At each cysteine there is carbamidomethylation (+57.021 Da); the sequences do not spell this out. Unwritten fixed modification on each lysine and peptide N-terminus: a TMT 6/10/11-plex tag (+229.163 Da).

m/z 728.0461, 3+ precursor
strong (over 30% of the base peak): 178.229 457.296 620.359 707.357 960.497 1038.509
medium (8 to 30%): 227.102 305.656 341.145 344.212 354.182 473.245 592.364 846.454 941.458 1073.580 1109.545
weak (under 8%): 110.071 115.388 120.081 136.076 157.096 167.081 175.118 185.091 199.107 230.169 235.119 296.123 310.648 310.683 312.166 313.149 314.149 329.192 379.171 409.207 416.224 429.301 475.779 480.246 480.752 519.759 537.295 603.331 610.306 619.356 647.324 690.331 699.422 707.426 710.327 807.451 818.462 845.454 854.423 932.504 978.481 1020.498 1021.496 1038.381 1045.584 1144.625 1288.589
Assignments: 175.118 (y1); 329.192 (y3); 416.224 (y4); 473.245 (y5); 610.306 (y6); 305.656 (y6^2); 707.357 (y7); 354.182 (y7^2); 854.423 (y8); 941.458 (y9); 1038.509 (y10); 519.759 (y10^2); 1109.545 (y11); 344.212 (b1); 457.296 (b2); 620.359 (b3); 846.454 (b5); 960.497 (b6); 1073.580 (b7); 1144.625 (b8); 312.166 (y3-NH3); 690.331 (y7-NH3); 1020.498 (y10-H2O); 603.331 (b3-NH3); 429.301 (a2); 592.364 (a3); 818.462 (a5); 932.504 (a6); 1045.584 (a7); 157.096 (PS-CO internal); 167.081 (PS-H2O internal); 185.091 (PS internal); 199.107 (PE-CO internal); 227.102 (PE internal); 235.119 (PH internal); 341.145 (PEN internal); 379.171 (PHGS internal); 110.071 (immonium H); 120.081 (immonium F); 136.076 (immonium Y); 230.169 (cleaved tag); 1021.496 (y10-H2O 13C)
Rank 1: NLYPENLAPSFPHGSPGR
Chance of being right: 99%
Mods: only the fixed ones
Calculated monoisotopic mass: 2181.1170 Da
Error: -0.2 ppm
Share of listed intensity explained: 87%
Cleavages seen: 15 of 17
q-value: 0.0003
Organism: Rattus norvegicus
Neutral mass: 2181.116 Da
Order taken from the database: P4-E5, P16-G17

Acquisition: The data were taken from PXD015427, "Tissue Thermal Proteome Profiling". Derived from Rattus norvegicus. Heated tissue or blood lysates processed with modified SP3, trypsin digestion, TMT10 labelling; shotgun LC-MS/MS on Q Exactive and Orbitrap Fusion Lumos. Protease: trypsin. Ion dissociation was performed by HCD.